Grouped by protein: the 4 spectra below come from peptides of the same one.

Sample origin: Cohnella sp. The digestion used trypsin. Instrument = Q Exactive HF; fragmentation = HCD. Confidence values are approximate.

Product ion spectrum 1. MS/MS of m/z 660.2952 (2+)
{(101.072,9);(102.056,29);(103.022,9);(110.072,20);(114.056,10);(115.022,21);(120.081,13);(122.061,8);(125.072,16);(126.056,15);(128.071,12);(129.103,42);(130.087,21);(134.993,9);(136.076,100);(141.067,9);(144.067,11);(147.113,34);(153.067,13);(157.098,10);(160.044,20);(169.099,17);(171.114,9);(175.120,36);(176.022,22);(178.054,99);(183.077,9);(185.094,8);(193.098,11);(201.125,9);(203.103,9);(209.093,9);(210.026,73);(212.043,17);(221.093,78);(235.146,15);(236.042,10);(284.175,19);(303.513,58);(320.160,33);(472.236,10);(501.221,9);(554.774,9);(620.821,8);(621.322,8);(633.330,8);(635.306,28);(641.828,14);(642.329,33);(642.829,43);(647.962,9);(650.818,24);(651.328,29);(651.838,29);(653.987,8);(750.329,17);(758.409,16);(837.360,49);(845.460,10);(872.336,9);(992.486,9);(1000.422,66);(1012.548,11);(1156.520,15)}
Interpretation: YGVYSDYGMHK
Confidence in the match: 0.99
Annotation:
{(101.072,9) [?];(102.056,29) [?];(103.022,9) [?];(110.072,20) [imm. H];(114.056,10) [?];(115.022,21) [?];(120.081,13) [?];(122.061,8) [?];(125.072,16) [?];(126.056,15) [?];(128.071,12) [?];(129.103,42) [y1-H2O];(130.087,21) [y1-NH3];(134.993,9) [?];(136.076,100) [imm. Y];(141.067,9) [?];(144.067,11) [?];(147.113,34) [y1];(153.067,13) [?];(157.098,10) [?];(160.044,20) [?];(169.099,17) [?];(171.114,9) [?];(175.120,36) [?];(176.022,22) [?];(178.054,99) [?];(183.077,9) [?];(185.094,8) [?];(193.098,11) [a2];(201.125,9) [?];(203.103,9) [?];(209.093,9) [?];(210.026,73) [?];(212.043,17) [?];(221.093,78) [b2];(235.146,15) [?];(236.042,10) [?];(284.175,19) [y2];(303.513,58) [?];(320.160,33) [b3];(472.236,10) [y4];(501.221,9) [?];(554.774,9) [?];(620.821,8) [?];(621.322,8) [?];(633.330,8) [?];(635.306,28) [y5];(641.828,14) [?];(642.329,33) [?];(642.829,43) [?];(647.962,9) [?];(650.818,24) [?];(651.328,29) [?];(651.838,29) [?];(653.987,8) [?];(750.329,17) [y6];(758.409,16) [?];(837.360,49) [y7];(845.460,10) [?];(872.336,9) [?];(992.486,9) [?];(1000.422,66) [y8];(1012.548,11) [?];(1156.520,15) [y10]}

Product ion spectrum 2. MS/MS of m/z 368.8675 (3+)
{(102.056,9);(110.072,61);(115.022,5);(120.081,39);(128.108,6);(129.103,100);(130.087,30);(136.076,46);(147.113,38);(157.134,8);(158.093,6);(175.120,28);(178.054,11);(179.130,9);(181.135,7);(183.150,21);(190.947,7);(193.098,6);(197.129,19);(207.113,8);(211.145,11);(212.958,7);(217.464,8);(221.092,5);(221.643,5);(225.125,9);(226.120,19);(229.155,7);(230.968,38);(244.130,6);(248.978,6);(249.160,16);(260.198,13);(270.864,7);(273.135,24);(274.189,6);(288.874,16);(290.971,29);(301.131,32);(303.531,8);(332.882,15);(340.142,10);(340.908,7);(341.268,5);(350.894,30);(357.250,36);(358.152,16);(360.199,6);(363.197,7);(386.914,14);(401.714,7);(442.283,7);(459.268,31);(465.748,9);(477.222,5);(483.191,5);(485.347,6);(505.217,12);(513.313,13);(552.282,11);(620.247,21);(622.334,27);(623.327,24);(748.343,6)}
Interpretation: HYGFDKPLK
Confidence in the match: 0.99
Annotation:
{(102.056,9) [?];(110.072,61) [imm. H];(115.022,5) [?];(120.081,39) [imm. F];(128.108,6) [?];(129.103,100) [y1-H2O];(130.087,30) [y1-NH3];(136.076,46) [imm. Y];(147.113,38) [y1];(157.134,8) [?];(158.093,6) [?];(175.120,28) [?];(178.054,11) [?];(179.130,9) [y3++];(181.135,7) [?];(183.150,21) [?];(190.947,7) [?];(193.098,6) [?];(197.129,19) [?];(207.113,8) [?];(211.145,11) [?];(212.958,7) [?];(217.464,8) [?];(221.092,5) [?];(221.643,5) [?];(225.125,9) [?];(226.120,19) [?];(229.155,7) [?];(230.968,38) [?];(244.130,6) [?];(248.978,6) [?];(249.160,16) [?];(260.198,13) [y2];(270.864,7) [?];(273.135,24) [a2];(274.189,6) [?];(288.874,16) [?];(290.971,29) [?];(301.131,32) [b2];(303.531,8) [?];(332.882,15) [?];(340.142,10) [b3-H2O];(340.908,7) [?];(341.268,5) [?];(350.894,30) [?];(357.250,36) [y3];(358.152,16) [b3];(360.199,6) [?];(363.197,7) [?];(386.914,14) [?];(401.714,7) [?];(442.283,7) [?];(459.268,31) [?];(465.748,9) [?];(477.222,5) [a4];(483.191,5) [internal YGFD];(485.347,6) [y4];(505.217,12) [b4];(513.313,13) [?];(552.282,11) [?];(620.247,21) [b5];(622.334,27) [?];(623.327,24) [?];(748.343,6) [b6]}

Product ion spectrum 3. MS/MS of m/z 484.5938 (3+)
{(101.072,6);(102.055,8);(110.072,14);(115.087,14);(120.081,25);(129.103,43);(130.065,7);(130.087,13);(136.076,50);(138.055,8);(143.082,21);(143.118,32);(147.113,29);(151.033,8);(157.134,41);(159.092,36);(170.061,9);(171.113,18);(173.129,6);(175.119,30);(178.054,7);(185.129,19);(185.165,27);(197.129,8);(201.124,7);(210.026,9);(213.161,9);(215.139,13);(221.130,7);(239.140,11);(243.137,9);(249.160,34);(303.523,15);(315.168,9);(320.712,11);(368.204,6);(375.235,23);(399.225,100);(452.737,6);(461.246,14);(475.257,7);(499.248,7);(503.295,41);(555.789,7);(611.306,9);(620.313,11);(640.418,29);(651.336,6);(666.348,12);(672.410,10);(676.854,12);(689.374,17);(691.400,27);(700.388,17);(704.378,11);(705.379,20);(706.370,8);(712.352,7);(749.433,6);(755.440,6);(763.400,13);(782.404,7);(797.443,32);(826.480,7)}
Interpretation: VLEINTHHDVFK
Confidence in the match: 0.99
Annotation:
{(101.072,6) [?];(102.055,8) [imm. E];(110.072,14) [imm. H];(115.087,14) [?];(120.081,25) [imm. F];(129.103,43) [y1-H2O];(130.065,7) [?];(130.087,13) [y1-NH3];(136.076,50) [?];(138.055,8) [?];(143.082,21) [?];(143.118,32) [?];(147.113,29) [y1];(151.033,8) [?];(157.134,41) [?];(159.092,36) [?];(170.061,9) [?];(171.113,18) [?];(173.129,6) [?];(175.119,30) [?];(178.054,7) [?];(185.129,19) [?];(185.165,27) [a2];(197.129,8) [y3++];(201.124,7) [?];(210.026,9) [?];(213.161,9) [b2];(215.139,13) [?];(221.130,7) [?];(239.140,11) [?];(243.137,9) [?];(249.160,34) [?];(303.523,15) [?];(315.168,9) [?];(320.712,11) [?];(368.204,6) [?];(375.235,23) [?];(399.225,100) [?];(452.737,6) [?];(461.246,14) [?];(475.257,7) [?];(499.248,7) [y8++];(503.295,41) [?];(555.789,7) [y9++];(611.306,9) [y10-H2O++];(620.313,11) [y10++];(640.418,29) [?];(651.336,6) [?];(666.348,12) [?];(672.410,10) [?];(676.854,12) [y11++];(689.374,17) [?];(691.400,27) [?];(700.388,17) [?];(704.378,11) [?];(705.379,20) [?];(706.370,8) [?];(712.352,7) [?];(749.433,6) [?];(755.440,6) [?];(763.400,13) [?];(782.404,7) [y6];(797.443,32) [?];(826.480,7) [?]}

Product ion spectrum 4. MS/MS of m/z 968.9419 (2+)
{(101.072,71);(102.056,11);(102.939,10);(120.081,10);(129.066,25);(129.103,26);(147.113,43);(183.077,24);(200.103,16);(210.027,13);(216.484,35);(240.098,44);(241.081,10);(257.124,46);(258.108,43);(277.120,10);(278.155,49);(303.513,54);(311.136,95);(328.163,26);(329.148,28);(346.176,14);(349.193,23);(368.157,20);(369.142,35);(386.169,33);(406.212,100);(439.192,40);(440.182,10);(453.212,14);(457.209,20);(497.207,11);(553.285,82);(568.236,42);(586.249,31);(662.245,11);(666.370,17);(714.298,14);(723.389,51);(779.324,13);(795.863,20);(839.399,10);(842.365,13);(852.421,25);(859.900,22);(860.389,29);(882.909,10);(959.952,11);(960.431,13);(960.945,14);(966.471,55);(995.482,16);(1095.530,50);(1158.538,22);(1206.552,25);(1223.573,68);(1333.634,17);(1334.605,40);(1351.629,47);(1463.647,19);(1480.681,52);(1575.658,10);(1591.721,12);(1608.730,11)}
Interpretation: EAQQEQQENEGLFGAMK
Confidence in the match: 0.98
Annotation:
{(101.072,71) [imm. Q];(102.056,11) [a1];(102.939,10) [?];(120.081,10) [imm. F];(129.066,25) [internal GA];(129.103,26) [y1-H2O];(147.113,43) [y1];(183.077,24) [b2-H2O];(200.103,16) [internal AQ];(210.027,13) [?];(216.484,35) [?];(240.098,44) [internal QE-H2O];(241.081,10) [?];(257.124,46) [internal QQ];(258.108,43) [internal QE];(277.120,10) [?];(278.155,49) [y2];(303.513,54) [?];(311.136,95) [b3-H2O];(328.163,26) [internal AQQ];(329.148,28) [b3];(346.176,14) [?];(349.193,23) [y3];(368.157,20) [internal QQE-H2O];(369.142,35) [?];(386.169,33) [internal QQE];(406.212,100) [y4];(439.192,40) [b4-H2O];(440.182,10) [b4-NH3];(453.212,14) [?];(457.209,20) [b4];(497.207,11) [?];(553.285,82) [y5];(568.236,42) [b5-H2O];(586.249,31) [b5];(662.245,11) [?];(666.370,17) [y6];(714.298,14) [b6];(723.389,51) [y7];(779.324,13) [?];(795.863,20) [y14-H2O++];(839.399,10) [?];(842.365,13) [b7];(852.421,25) [y8];(859.900,22) [y15-H2O++];(860.389,29) [y15-NH3++];(882.909,10) [?];(959.952,11) [parent-H2O++];(960.431,13) [parent-NH3++];(960.945,14) [?];(966.471,55) [y9];(995.482,16) [?];(1095.530,50) [y10];(1158.538,22) [?];(1206.552,25) [y11-NH3];(1223.573,68) [y11];(1333.634,17) [y12-H2O];(1334.605,40) [y12-NH3];(1351.629,47) [y12];(1463.647,19) [y13-NH3];(1480.681,52) [y13];(1575.658,10) [?];(1591.721,12) [y14-NH3];(1608.730,11) [y14]}

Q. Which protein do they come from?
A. Chaperone protein HtpG (htpG, A0ABT6TJ15, Cohnella hashimotonis).

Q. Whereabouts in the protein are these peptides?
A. HYGFDKPLK (259-267), YGVYSDYGMHK (389-399), EAQQEQQENEGLFGAMK (501-517), VLEINTHHDVFK (568-579).

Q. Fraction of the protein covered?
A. The sequence coverage is 49 of 626 residues, equal to 8%.